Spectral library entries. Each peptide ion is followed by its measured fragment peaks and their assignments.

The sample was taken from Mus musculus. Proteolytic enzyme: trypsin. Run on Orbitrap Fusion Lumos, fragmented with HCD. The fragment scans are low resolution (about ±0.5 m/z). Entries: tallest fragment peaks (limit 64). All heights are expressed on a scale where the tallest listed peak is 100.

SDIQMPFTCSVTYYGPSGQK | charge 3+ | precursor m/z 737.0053
175.2 13 a2
203.2 18 b2
217.2 22
237.2 17
242.2 26
245.2 13
299.2 8 b3-17
302.1 8
316.2 22 b3
318.1 10
328.1 9
332.2 11 y3
333.3 9
346.2 12
368.9 9 y7(2+)
370.2 8
386.2 15
387.2 22
388.1 10
405.2 10
427.3 9
431.2 8
444.2 28 b4
445.2 12 b4 M+1
449.2 9
486.3 13
498.2 8 y5-18
499.3 10 y5-17
500.3 17
501.3 11
504.3 7
516.3 38 y5
517.3 9 y5 M+1
518.3 13
536.2 8
555.3 10 y6-18
556.3 7
573.3 100 y6
574.3 19 y6 M+1
575.3 28 b5
576.3 8 b5 M+1
599.4 8
613.3 11
614.3 11
615.3 8
617.3 11
621.4 10
622.4 8
718.3 24 y7-18
719.3 14
720.4 7
726.4 12
727.5 14
728.4 7
854.5 16
855.5 26
856.5 13
899.4 37 y8
900.4 13 y8 M+1
967.6 10
968.6 28
969.6 18
1000.5 45 y9
1001.5 19 y9 M+1
Chance of being right: 0.99

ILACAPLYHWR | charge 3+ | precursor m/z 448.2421
120.1 47
129.1 29
130.1 31
136.1 49 Y immonium
147.1 56
157.1 24 y1-18
159.1 28 W immonium
175.1 73 y1
183.2 48
185.2 26
199.2 72 a2
200.2 17
211.2 26
212.2 15
226.5 16
227.2 26 b2
228.2 13
240.8 18
246.1 14
262.2 22
275.4 17
276.2 17
288.2 25
289.4 21
310.2 18
322.3 12
331.4 29 y4(2+)
332.4 21
334.5 13
344.1 14
361.2 39 y2
362.2 17
375.2 21
416.3 27
420.4 13
423.3 45 b8(2+)
424.2 18
436.4 100 y6(2+)
437.3 22
467.5 13
471.9 20 y7(2+)
474.3 13
480.3 21 y3-18
481.3 21 y3-17
498.3 41 y3
499.3 14 y3 M+1
536.2 26
545.0 17
579.3 13
583.4 17
623.1 12
650.4 16
661.3 76 y4
662.3 41 y4 M+1
663.3 13
683.4 13
774.4 43 y5
775.4 25 y5 M+1
871.5 97 y6
872.5 57 y6 M+1
873.4 20
942.5 12 y7
1045.5 22 y8
1046.5 13 y8 M+1
Chance of being right: 0.99